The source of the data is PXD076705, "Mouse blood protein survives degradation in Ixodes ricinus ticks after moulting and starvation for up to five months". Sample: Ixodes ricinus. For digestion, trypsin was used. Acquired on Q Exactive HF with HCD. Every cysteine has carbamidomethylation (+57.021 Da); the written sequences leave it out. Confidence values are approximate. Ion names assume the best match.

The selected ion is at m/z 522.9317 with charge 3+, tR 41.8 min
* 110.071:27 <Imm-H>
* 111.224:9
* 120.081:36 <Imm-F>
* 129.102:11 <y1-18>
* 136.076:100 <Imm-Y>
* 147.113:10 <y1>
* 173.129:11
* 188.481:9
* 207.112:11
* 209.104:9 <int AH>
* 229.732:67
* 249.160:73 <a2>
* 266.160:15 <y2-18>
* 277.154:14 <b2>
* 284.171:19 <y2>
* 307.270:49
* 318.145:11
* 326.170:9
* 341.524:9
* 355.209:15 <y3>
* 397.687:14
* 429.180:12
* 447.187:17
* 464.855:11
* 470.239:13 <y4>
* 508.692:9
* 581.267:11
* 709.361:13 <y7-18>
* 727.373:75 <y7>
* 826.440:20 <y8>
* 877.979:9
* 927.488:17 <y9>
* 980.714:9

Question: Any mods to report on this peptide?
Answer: No.

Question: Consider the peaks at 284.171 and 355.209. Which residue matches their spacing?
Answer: For a gap of 71.038, the match is alanine (A), with residue mass 71.037.

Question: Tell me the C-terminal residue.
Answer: K, lysine.

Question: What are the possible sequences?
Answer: YIESFTVGSLDAHK
Chance of being right: 99%

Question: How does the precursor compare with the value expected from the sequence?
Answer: Since the calculated m/z is 522.9315, the error works out to +0.4 ppm.

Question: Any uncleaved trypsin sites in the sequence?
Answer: None present.

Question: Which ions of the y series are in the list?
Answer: y1, y2, y3, y4, y7, y8 and y9.